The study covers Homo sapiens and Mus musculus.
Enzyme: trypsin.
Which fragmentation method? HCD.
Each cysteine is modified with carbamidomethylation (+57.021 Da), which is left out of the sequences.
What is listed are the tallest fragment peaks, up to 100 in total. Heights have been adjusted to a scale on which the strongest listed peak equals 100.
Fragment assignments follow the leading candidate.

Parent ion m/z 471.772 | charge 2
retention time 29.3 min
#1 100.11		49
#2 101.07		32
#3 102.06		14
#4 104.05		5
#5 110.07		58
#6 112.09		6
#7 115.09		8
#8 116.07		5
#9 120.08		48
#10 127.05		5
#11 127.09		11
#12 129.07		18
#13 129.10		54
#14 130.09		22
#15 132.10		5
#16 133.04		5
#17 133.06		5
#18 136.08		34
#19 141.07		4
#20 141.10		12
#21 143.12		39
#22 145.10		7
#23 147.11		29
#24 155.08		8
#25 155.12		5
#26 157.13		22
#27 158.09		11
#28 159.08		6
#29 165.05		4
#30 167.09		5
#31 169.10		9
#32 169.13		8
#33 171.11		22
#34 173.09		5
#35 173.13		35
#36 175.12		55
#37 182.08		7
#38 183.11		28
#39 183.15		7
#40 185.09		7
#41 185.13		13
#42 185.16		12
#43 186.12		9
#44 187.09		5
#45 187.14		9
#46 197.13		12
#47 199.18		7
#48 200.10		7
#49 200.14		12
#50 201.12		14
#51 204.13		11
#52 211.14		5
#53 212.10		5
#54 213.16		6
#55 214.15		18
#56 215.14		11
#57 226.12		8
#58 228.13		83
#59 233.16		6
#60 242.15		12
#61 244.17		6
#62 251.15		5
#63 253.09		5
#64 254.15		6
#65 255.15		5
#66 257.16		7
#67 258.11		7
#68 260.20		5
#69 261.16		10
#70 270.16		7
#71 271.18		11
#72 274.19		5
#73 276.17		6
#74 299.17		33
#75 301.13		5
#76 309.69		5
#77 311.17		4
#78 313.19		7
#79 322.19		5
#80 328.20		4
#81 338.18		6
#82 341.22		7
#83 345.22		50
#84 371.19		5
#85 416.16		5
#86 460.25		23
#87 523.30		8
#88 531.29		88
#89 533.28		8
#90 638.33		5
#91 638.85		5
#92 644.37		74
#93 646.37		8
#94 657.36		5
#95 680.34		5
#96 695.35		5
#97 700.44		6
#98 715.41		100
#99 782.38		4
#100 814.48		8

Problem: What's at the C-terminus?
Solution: Arginine (R)

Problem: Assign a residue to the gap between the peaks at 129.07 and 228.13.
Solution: The step is 99.06; valine (V) has residue mass 99.07 and matches it.

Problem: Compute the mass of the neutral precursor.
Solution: From (m/z − 1.00728) × 2 we get 941.529 Da.

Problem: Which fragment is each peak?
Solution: 101.07: a2, 112.09: immonium R-NH3, 129.07: b2, 158.09: y1-NH3, 175.12: y1, 200.14: a3, 228.13: b3, 242.15: internal AVA, 257.16: y2-NH3, 258.11: internal ADA, 271.18: a4, 274.19: y2, 299.17: b4, 328.20: y3-NH3, 345.22: y3, 371.19: internal AIAD, 460.25: y4, 531.29: y5, 644.37: y6, 715.41: y7, 814.48: y8

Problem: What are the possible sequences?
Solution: {"GAVAIADAVR": 0.99}